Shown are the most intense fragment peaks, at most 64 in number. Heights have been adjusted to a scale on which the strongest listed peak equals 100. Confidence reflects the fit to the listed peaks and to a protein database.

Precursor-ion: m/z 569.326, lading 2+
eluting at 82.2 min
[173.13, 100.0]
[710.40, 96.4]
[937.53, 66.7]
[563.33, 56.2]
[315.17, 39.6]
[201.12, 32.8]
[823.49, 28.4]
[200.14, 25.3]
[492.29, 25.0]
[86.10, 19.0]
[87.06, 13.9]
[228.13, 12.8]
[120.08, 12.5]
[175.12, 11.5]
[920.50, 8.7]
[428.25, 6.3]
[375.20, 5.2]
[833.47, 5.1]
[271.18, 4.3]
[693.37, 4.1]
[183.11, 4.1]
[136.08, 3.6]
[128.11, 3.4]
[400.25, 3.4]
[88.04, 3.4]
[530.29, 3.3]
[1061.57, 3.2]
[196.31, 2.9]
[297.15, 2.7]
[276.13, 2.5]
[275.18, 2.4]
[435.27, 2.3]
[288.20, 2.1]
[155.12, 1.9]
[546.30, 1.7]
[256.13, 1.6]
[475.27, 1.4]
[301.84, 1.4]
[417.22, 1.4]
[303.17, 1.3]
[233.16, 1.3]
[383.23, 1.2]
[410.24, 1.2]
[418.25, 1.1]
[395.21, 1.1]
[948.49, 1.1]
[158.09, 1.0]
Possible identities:
1. SINLFAGFLR, probability 99%
Chemical formula: C54H84N14O13
Calculated mass: 1136.6342 Da
Intensity explained: 94%
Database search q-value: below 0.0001
Protein match: FAS1 domain-containing protein (SMACR_05783, A0A8S8ZEW8)
Residues: 91-100
Protein's organism: Sordaria macrospora
Neutral mass: 1136.637 Da
Assigned peaks:
| m/z | ion |
|---|---|
| 86.10 | L/I immonium |
| 87.06 | N immonium |
| 120.08 | F immonium |
| 158.09 | y1-NH3 |
| 173.13 | a2 |
| 175.12 | y1 |
| 183.11 | b2-H2O |
| 200.14 | int IN-CO |
| 201.12 | b2 |
| 228.13 | int IN |
| 271.18 | y2-NH3 |
| 276.13 | int FAG |
| 288.20 | y2 |
| 297.15 | b3-H2O |
| 315.17 | b3 |
| 375.20 | int NLF |
| 400.25 | a4 |
| 410.24 | b4-H2O |
| 418.25 | y3-NH3 |
| 428.25 | b4 |
| 435.27 | y3 |
| 475.27 | y4-NH3 |
| 492.29 | y4 |
| 546.30 | y5-NH3 |
| 563.33 | y5 |
| 693.37 | y6-NH3 |
| 710.40 | y6 |
| 823.49 | y7 |
| 920.50 | y8-NH3 |
| 937.53 | y8 |

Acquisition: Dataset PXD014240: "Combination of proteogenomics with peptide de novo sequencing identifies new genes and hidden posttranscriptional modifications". Origin (species): Sordaria macrospora. The sample: strain: R19027 (wild type); genotype: wild type; genome: PRJNA391581; material: mycelium; time: 7 days; medium: BMM liquid medium; method: trypsin digestion, pH 8. Peptides were generated by digestion with trypsin.